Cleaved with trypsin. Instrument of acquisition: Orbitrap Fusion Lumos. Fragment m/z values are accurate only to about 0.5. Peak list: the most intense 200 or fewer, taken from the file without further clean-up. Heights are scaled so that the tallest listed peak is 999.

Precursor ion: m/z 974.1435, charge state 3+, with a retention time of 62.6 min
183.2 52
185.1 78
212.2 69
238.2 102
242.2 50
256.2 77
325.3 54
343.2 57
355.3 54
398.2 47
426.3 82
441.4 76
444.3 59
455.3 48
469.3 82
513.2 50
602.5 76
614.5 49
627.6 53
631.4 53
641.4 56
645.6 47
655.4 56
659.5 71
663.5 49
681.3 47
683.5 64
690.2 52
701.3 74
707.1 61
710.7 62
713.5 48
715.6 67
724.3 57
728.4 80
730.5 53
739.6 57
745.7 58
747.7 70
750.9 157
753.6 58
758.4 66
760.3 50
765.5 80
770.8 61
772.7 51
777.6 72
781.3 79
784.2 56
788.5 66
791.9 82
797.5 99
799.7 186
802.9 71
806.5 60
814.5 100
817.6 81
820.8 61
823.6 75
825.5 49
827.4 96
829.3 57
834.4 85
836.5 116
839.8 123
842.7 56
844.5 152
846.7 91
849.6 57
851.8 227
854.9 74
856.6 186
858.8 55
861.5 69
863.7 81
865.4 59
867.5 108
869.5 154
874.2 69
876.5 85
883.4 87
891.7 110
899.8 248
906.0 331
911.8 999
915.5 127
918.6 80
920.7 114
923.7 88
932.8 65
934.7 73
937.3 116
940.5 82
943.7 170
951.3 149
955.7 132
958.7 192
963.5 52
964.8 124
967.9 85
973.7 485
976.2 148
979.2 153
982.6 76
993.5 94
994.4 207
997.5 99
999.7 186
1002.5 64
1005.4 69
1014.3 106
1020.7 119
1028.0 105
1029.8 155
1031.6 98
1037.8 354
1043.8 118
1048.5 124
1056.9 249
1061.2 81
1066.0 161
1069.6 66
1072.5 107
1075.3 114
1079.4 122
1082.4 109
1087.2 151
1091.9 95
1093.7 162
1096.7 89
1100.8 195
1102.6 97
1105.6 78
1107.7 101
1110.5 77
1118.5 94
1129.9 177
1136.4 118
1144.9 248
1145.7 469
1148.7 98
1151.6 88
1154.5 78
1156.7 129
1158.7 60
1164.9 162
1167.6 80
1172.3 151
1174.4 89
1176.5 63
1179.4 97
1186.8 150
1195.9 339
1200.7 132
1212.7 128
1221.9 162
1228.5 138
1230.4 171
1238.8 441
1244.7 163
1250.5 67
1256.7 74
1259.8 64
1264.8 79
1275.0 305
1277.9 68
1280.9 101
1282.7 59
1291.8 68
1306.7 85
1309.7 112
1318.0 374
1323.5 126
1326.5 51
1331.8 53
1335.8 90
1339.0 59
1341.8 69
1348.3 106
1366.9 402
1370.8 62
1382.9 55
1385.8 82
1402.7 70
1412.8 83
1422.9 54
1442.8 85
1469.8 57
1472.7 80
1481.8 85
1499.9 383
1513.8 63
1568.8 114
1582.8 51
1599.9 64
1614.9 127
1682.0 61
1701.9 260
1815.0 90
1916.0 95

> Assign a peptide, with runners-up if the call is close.
1) GMPSASTSQSATISDEEIERQLKALGVD [very high]

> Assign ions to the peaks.
911.8  y26^3
1238.8  y23^2
1366.9  y26^2
1499.9  y13
1318.0  y25^2
1037.8  y19^2
1195.9  y22^2
1275.0  y24^2
1701.9  y15
851.8  y15^2
994.4  y18^2
958.7  y17^2
999.7  y9
1614.9  y14
1916.0  y17
1815.0  y16
1335.8  b26-H2O^2
1481.8  y13-H2O
1306.7  b14
426.3  b5-H2O
602.5  y6
701.3  b8-H2O
1005.4  b11
715.6  y7
1259.8  b24^2
1370.8  y12
444.3  b5
513.2  b6-H2O
825.5  y8-H2O

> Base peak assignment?
You are looking at y26^3 at m/z 911.8, which corresponds to the last 26 residues (PSASTSQSATISDEEIERQLKALGVD), charge 3+.

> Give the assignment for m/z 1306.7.
The identity of the m/z 1306.7 peak is b14: the first 14 residues (GMPSASTSQSATIS), charge 1+.